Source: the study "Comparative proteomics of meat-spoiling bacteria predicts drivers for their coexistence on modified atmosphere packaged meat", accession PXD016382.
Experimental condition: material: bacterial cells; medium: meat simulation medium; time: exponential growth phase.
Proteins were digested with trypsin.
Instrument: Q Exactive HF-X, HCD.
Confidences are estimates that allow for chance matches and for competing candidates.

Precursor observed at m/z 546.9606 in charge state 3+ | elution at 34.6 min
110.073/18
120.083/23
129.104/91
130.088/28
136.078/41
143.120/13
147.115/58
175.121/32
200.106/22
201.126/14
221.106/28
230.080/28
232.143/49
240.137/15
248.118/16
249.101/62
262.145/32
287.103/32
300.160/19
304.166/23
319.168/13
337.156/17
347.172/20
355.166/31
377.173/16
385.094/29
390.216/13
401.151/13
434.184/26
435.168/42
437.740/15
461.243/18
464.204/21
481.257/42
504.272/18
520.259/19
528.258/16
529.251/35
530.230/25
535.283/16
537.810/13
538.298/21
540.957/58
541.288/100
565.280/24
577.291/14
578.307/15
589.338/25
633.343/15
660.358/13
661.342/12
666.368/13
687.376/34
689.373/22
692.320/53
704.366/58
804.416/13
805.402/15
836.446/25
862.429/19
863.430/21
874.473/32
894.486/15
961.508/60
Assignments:
m/z 110.073: immonium H
m/z 129.104: y1-H2O
m/z 130.088: y1-NH3
m/z 147.115: y1
m/z 201.126: y2-NH3
m/z 248.118: b2-H2O
m/z 249.101: b2-NH3
m/z 300.160: internal-ADL
m/z 434.184: b4-H2O
m/z 435.168: b4-NH3
m/z 437.740: y8 2+
m/z 461.243: y4
m/z 481.257: y9 2+
m/z 504.272: y14 3+
m/z 540.957: p-H2O 3+
m/z 541.288: p-NH3 3+
m/z 565.280: b5
m/z 589.338: y5
m/z 660.358: b6-H2O
m/z 661.342: b6-NH3
m/z 687.376: y13 2+
m/z 704.366: y6
m/z 804.416: b8-H2O
m/z 874.473: y8
m/z 961.508: y9
Proposed peptide: QHADLISGIDKENAK (firm)
Calculated monoisotopic mass: 1637.8373 Da; Precursor error: +13.8 ppm; Matched intensity: 50%; Neutral mass: 1637.860 Da; Stretches of unproven order: A3-L5, G8-I9, E12-A14